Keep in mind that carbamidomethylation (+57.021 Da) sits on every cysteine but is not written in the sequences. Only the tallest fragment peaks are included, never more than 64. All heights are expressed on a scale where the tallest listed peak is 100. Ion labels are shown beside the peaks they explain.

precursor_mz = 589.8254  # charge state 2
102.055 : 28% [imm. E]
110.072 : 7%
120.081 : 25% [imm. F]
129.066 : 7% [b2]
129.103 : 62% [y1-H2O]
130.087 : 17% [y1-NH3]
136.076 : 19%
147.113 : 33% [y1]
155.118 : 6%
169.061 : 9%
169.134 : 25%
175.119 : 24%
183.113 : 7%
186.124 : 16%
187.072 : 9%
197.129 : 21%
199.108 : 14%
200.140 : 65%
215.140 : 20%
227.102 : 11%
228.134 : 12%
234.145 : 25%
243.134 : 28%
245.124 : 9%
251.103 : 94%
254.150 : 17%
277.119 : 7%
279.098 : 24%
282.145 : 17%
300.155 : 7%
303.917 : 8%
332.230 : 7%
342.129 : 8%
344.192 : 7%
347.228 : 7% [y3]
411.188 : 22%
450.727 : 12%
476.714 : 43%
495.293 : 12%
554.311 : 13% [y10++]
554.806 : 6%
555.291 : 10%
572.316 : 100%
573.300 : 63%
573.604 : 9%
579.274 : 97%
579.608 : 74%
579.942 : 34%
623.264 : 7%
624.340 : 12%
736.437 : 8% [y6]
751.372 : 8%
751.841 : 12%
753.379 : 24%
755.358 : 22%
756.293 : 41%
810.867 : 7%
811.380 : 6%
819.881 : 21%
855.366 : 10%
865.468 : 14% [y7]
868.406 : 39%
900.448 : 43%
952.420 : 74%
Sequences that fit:
  AGGKEFLETVK (fairly high)
PTMs: none | Molecular formula: C53H87N13O17 | Calculated monoisotopic mass: 1177.6343 Da | Precursor error: +1.7 ppm | Bond coverage: 6 of 10 | Organism: Mus musculus | Measured neutral mass: 1177.636 Da | Order taken from the database: G3-K4, F6-E8, T9-V10

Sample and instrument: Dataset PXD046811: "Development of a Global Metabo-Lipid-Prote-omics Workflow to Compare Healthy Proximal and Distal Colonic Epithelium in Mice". Derived from Mus musculus. Digestion protease: trypsin. Recorded with HCD fragmentation (instrument: Q Exactive HF-X).